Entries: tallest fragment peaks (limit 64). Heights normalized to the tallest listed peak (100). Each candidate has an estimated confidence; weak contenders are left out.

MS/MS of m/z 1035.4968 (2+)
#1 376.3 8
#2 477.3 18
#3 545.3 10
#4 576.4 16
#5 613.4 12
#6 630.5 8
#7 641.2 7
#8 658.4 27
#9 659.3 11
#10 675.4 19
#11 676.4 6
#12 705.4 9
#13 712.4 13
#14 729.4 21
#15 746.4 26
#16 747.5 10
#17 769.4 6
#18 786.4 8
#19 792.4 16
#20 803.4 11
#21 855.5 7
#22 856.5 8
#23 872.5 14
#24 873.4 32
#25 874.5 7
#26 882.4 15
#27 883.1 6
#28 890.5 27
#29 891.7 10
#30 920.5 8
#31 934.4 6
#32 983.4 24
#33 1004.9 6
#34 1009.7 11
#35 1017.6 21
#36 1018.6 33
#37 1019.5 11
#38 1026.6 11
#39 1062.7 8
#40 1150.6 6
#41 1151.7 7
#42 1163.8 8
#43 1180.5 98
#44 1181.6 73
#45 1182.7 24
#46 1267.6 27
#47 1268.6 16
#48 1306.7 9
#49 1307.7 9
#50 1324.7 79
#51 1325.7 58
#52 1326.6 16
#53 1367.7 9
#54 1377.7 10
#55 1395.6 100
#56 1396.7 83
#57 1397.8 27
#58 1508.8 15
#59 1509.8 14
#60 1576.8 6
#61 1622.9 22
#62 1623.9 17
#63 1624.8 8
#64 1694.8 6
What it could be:
  YGNINIAGSPYQSEVTGSGR (0.99)
PTMs: none | Calculated monoisotopic mass: 2068.9814 Da | Intensity explained: 76% | Bonds covered: 12 of 19 | Observed mass: 2068.979 Da | Order not shown by the fragments: Y1-I4, P10-Y11, G17-R20
Fragment matches:
376.3  y4
477.3  y5
545.3  b5-NH3
576.4  y6
658.4  b6-NH3
659.3  b6-NH3 isotope
675.4  b6
676.4  b6 isotope
705.4  y7
729.4  b7-NH3
746.4  b7
747.5  b7 isotope
786.4  b8-NH3
792.4  y8
803.4  b8
872.5  b9-H2O
873.4  b9-NH3
874.5  b9-NH3 isotope
890.5  b9
891.7  b9 isotope
920.5  y9
1026.6  precursor-H2O²⁺
1150.6  b11
1180.5  y11
1181.6  y11 isotope
1267.6  y12
1268.6  y12 isotope
1306.7  y13-H2O
1324.7  y13
1325.7  y13 isotope
1377.7  y14-H2O
1395.6  y14
1396.7  y14 isotope
1508.8  y15
1509.8  y15 isotope
1576.8  b15-NH3
1622.9  y16
1623.9  y16 isotope
1694.8  b16

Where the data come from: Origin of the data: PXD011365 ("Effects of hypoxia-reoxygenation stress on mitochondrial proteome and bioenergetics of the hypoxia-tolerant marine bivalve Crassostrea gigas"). The sample was prepared from Magallana gigas. Recorded for this sample: material: gill mitochondria; extract: phosphoprotein-enriched mitochondrial proteins. Digestion enzyme: trypsin. Low-resolution MS/MS; allow 0.5 m/z on fragment masses.